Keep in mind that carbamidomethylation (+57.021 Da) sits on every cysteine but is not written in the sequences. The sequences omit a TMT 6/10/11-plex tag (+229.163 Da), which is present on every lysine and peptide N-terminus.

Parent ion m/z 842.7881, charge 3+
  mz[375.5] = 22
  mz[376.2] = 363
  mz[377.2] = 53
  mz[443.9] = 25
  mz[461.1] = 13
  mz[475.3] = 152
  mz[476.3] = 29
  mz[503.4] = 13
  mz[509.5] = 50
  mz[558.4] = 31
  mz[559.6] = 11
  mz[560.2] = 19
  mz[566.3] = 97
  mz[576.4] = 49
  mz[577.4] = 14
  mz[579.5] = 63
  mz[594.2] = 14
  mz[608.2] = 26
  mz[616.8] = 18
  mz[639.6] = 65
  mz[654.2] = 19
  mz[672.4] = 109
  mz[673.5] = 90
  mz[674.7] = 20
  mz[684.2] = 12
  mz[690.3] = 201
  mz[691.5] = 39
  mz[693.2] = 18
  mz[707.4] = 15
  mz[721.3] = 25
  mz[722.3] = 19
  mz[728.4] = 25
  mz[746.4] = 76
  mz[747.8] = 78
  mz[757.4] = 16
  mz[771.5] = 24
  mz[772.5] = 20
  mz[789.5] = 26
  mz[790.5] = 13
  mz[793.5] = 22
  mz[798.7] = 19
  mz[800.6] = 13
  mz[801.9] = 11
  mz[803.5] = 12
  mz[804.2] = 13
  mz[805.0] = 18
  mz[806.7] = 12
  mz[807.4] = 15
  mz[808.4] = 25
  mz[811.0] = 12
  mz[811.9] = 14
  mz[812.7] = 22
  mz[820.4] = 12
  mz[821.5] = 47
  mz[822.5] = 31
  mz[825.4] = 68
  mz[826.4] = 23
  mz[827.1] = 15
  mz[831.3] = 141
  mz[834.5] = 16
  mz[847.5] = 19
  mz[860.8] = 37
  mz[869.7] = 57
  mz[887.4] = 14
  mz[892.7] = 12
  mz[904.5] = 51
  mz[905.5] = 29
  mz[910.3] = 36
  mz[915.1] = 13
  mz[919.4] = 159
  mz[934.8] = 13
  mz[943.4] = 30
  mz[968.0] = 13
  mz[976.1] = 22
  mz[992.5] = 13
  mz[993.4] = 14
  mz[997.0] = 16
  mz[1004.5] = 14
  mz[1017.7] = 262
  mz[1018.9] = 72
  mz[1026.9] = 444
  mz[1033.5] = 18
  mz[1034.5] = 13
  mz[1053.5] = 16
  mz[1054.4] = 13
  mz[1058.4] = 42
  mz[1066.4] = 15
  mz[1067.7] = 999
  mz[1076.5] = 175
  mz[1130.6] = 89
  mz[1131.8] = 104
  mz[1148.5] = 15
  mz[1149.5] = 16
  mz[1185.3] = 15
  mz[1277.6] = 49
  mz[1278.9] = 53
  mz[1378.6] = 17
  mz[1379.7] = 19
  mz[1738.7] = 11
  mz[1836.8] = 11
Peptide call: LCSGVTGLLFTDEDVNTVK, probability 0.99
Molecular formula: C105[13C]8H186N24[15N]2O36S | Matched intensity: 47% | Protein: Ribosome assembly factor MRT4 (MRT4, P33201) | Location: 95-113 | Observed mass: 2525.342 Da
Peak identities:
y1 376.2
y2 475.3
y3 576.4
y5 789.5
b5 746.4
b9 1130.6
b9^2+ 566.3
b10 1277.6
b10^2+ 639.6
b14^2+ 869.7
b15^2+ 919.4
b16^2+ 976.1
b17^2+ 1026.9
b18^2+ 1076.5
y3-H2O 558.4
y4-H2O 672.4
y5-H2O 771.5
b5-H2O 728.4
y4 or b11^2+ 690.3
b17-H2O^2+ or b8 1017.7
y1 M+1 377.2
y2 M+1 476.3
y3-H2O M+1 559.6
y3 M+1 577.4
y5 M+1 790.5

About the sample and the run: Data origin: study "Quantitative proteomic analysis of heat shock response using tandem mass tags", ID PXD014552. The sample was sourced from Saccharomyces cerevisiae. Sample details: run type: fraction series; method: TMT 2-plex, multinotch SPS-MS3, Orbitrap Fusion; fraction: super-fraction 8. Low-resolution MS/MS; allow 0.5 m/z on fragment masses.